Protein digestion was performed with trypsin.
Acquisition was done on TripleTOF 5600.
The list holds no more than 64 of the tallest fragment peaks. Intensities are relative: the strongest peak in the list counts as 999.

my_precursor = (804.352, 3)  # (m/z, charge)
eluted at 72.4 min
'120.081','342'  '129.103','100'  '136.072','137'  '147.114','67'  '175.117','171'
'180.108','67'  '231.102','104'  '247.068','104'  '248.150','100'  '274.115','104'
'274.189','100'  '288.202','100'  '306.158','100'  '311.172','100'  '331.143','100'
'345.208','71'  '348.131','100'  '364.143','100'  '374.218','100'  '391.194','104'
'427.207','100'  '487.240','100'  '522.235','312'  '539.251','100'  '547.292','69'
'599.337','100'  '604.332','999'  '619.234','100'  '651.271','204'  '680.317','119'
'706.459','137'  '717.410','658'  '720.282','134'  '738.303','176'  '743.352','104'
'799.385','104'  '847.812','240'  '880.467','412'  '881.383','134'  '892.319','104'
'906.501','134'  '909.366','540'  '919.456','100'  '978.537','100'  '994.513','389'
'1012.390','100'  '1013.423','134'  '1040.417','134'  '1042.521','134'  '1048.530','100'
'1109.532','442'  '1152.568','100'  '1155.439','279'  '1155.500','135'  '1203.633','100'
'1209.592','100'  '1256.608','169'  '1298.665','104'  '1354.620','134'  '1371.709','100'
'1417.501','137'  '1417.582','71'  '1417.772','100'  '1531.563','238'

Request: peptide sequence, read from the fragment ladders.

The precursor has m/z 804.352 and charge 3+, which gives a neutral mass of 2410.034 Da.

Here is the y series, read from the C-terminus and starting from water plus a proton (19.018):
y1 175.117: +156.099 = R
y2 274.189: +99.072 = V
y4 547.292: +273.103 = a gap consistent with C(+57.02) + L/I, or S + W
y5 604.332: +57.040 = G
y6 717.410: +113.078 = L/I
y7 880.467: +163.057 = Y
y8 994.513: +114.046 = N
y9 1109.532: +115.019 = D
y10 1256.608: +147.076 = F
Spacing between the final y ion and MH+: 1154.43 = residues not identified by this step

Reading from the N-terminal end, the b series starts at a proton (1.007):
b(n) 522.235: +521.228 = residues not identified by this step
b(n) 651.271: +129.036 = E
b(n) 738.303: +87.032 = S
b(n) 909.366: +171.063 = a gap consistent with G + N
b(n) 1040.417: +131.051 = M
b(n) 1155.439: +115.022 = D
b(n) 1531.563: +376.124 = residues not identified by this step

These steps get as far as (521.228 Da)ES(171.063 Da)MDFDNYLG(273.103 Da)VR, leaving the gaps open. Each L may be isoleucine.

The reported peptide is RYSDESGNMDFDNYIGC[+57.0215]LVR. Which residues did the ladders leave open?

The gap of 521.228 is RYSD, calculated 521.223.
The gap of 171.063 is GN, calculated 171.064.
The gap of 273.103 is C[+57.0215]L, calculated 273.115.
Calculated mass 2410.032 Da; observed 2410.034 Da.

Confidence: 0.99
Annotated peaks: 120.081 is immonium F, 175.117 is y1, 274.189 is y2, 331.143 is int. IGC[+57.0215], 391.194 is int. NYI, 522.235 is b4, 547.292 is y4, 604.332 is y5, 651.271 is b5, 717.410 is y6, 720.282 is b6-H2O, 738.303 is b6, 847.812 is b14 2+, 880.467 is y7, 909.366 is b8, 994.513 is y8, 1040.417 is b9, 1109.532 is y9, 1155.439 is b10, 1256.608 is y10, 1354.620 is y11-NH3, 1531.563 is b13